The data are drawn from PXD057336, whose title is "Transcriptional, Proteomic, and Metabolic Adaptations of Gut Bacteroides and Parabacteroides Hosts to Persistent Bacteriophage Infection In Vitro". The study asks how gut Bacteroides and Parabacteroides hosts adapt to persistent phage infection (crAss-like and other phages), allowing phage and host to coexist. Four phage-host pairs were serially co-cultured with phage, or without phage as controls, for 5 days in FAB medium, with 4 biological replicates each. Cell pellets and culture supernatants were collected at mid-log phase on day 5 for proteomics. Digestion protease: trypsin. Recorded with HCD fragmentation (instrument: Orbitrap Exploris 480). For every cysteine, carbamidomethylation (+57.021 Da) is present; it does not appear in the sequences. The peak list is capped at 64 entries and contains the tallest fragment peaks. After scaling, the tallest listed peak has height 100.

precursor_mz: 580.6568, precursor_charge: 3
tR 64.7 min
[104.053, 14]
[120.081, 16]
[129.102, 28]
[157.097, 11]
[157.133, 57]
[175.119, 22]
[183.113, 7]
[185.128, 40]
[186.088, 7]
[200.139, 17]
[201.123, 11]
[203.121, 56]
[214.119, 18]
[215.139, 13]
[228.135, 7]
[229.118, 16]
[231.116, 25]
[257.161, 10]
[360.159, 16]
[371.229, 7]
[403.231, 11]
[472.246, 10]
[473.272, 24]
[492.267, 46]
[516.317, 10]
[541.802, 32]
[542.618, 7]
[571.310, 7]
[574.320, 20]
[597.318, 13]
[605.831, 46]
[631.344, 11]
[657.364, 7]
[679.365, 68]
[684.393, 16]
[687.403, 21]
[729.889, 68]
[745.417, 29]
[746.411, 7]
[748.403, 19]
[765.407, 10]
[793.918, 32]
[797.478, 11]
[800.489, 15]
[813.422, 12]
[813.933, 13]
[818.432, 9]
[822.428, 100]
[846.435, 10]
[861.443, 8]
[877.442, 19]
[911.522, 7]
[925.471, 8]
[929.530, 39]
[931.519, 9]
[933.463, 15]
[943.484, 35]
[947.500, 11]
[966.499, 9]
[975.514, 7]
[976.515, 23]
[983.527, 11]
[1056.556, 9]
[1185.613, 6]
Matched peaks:
157.133 a2
175.119 y1
185.128 b2
371.229 EIK internal
403.231 y3
472.246 y8^2+
516.317 y4
631.344 y5
657.364 y11^2+
684.393 b6
797.478 b7
813.933 y14^2+
846.435 y7
925.471 y8-H2O
943.484 y8
1185.613 y10
Plausible peptides:
- IAEIKEIPTNDLVER | 99%
Mods: none
Formula: C76H130N20O26
Calculated monoisotopic mass: 1738.9465 Da
Precursor error: +1.2 ppm
Matched intensity: 21%
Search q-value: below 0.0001
From protein: Large ribosomal subunit protein uL29 (rpmC, A0A6N2RG43)
Residues: 5-19
Observed mass: 1738.949 Da